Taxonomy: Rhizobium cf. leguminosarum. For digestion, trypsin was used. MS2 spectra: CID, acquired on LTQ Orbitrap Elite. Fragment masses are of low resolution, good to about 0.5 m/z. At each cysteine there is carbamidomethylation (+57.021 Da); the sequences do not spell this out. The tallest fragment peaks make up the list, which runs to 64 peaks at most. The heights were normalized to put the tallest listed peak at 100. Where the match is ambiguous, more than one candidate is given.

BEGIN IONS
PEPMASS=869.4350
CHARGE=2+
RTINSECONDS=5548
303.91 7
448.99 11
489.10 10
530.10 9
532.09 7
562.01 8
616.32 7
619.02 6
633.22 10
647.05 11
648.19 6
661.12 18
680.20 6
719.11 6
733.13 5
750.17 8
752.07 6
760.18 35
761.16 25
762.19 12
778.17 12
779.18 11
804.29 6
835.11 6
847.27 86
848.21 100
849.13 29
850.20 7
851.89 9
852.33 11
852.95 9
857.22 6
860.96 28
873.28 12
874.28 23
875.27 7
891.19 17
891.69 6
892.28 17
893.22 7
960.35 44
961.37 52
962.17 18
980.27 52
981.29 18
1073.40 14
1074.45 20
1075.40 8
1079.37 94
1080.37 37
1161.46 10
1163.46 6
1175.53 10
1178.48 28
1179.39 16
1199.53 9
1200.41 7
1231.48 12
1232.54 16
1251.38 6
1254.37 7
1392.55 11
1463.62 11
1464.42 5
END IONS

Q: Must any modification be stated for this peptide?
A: No, none.

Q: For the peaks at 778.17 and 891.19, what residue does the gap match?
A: Difference 113.02, in line with leucine or isoleucine (L/I) (residue mass 113.08).

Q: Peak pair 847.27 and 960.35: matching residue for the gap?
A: The residue mass of leucine or isoleucine (L/I) is 113.08, which matches the gap of 113.08.

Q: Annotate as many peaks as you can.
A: y(2) +ER at 303.91, y(4) +LD at 532.09, y(6) +AF at 750.17, y(7) +P at 847.27, y(8) +I at 960.35, y(9) +I at 1073.40, y(11) +GT at 1231.48, y(11) 2+ at 616.32, b(8) at 778.17, b(9) +I at 891.19, y(5)-H2O at 661.12, y(6)-NH3 at 733.13, b(5)-H2O at 489.10, b(7)-H2O at 647.05, b(9)-H2O at 873.28, a(12) at 1178.48, y(14) 2+ or b(8)-H2O at 760.18, b(7)-H2O M+1 at 648.19

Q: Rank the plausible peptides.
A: FAGACGTIIPAFLDER
Match probability: 99%

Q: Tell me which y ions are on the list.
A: y2, y4, y6, y7, y8, y9 and y11.

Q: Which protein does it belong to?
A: Methylenetetrahydrofolate reductase (metF, A0A6P0BEY0, Rhizobium leguminosarum), residues 220 to 235; it is shared, with other genes numbering 4.

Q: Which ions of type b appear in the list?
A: b8 and b9.

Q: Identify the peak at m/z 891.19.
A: The signal at m/z 891.19 is annotated b(9): the first 9 residues (FAGACGTII), charge 1+.